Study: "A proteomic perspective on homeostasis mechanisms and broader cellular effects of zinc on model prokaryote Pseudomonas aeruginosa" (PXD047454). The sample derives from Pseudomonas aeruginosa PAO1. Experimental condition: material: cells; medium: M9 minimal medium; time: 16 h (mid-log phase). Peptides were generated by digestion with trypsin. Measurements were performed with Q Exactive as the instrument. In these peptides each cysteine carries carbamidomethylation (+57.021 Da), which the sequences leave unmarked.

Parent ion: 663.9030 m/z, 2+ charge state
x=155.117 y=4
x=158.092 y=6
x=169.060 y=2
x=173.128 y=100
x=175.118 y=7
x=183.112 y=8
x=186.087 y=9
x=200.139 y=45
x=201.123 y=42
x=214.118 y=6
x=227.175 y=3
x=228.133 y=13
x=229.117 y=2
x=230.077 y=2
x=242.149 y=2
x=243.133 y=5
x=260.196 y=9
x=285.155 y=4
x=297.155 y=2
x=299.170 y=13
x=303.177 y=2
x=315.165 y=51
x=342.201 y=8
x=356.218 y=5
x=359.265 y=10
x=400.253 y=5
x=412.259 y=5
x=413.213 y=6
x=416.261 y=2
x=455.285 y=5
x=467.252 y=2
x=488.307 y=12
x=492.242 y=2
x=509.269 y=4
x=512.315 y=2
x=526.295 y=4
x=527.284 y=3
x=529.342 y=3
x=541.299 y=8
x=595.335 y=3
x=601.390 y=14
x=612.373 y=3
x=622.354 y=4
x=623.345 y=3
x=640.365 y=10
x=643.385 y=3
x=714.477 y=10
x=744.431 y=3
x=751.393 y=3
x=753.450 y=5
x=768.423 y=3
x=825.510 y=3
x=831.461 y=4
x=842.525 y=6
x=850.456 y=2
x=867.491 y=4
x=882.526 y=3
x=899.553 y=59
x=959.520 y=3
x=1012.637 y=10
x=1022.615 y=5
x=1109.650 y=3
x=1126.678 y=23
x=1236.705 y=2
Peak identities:
mz,ion
260.196,y(2)+
359.265,y(3)+
488.307,y(4)+
601.390,y(5)+
714.477,y(6)+
842.525,y(7)+
899.553,y(8)+
1012.637,y(9)+
1126.678,y(10)+
201.123,b(2)+
315.165,b(3)+
825.510,y(7)-NH3+
882.526,y(8)-NH3+
1109.650,y(10)-NH3+
183.112,b(2)-H2O+
297.155,b(3)-H2O+
173.128,a(2)+
158.092,GQ-CO internal
186.087,GQ internal
200.139,NI-CO internal
214.118,VN internal
227.175,IL internal
228.133,NI internal
229.117,EV internal
242.149,QI internal
243.133,LE internal
285.155,NIG internal
299.170,IGQ internal
342.201,LEV internal
356.218,ILE internal
413.213,NIGQ internal
455.285,ILEV internal
Proposed sequence: TVNIGQILEVIK (confident)
Mods: none
Error: -0.3 ppm
Share of listed intensity explained: 81%
Bond coverage: 9 of 11
Neutral mass: 1325.791 Da
Residues the ladder does not order: T1-V2, I11-K12